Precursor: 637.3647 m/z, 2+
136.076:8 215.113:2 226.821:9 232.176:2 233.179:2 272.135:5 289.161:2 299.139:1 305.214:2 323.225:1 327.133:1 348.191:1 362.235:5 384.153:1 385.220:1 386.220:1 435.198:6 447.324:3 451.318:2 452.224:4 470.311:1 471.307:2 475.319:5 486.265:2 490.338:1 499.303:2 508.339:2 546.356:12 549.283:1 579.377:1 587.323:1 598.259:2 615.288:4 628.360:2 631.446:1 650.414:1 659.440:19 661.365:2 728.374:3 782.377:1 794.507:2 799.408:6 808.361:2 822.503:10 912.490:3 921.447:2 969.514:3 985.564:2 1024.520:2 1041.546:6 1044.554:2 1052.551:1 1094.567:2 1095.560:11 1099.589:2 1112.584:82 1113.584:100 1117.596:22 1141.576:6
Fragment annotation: y3 (289.161) | y4 (452.224) | y5 (615.288) | y6 (728.374) | y7 (799.408) | y8 (912.490) | b1 (362.235) | b2 (475.319) | b3 (546.356) | b4 (659.440) | b5 (822.503) | b6 (985.564) | y2-NH3 (215.113) | y3-NH3 (272.135) | y4-NH3 (435.198) | y5-NH3 (598.259) | y7-NH3 (782.377) | a2 (447.324) | a4 (631.446) | a5 (794.507) | precursor-H2O 2+ (628.360) | int. ALY (348.191) | int. YYG (384.153) | imm(Y) (136.076) | intact tag (305.214)
Possible identities:
1. (tmtpro)-GIALYYGGR, 99%
Mods: a TMTpro tag on the N-terminus; Calculated monoisotopic mass: 1272.7151 Da; Intensity explained: 29%; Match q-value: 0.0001; Observed mass: 1272.715 Da; Stretches of unproven order: G7-R9

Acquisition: The protease here was trypsin. For these measurements the instrument was Orbitrap Fusion Lumos.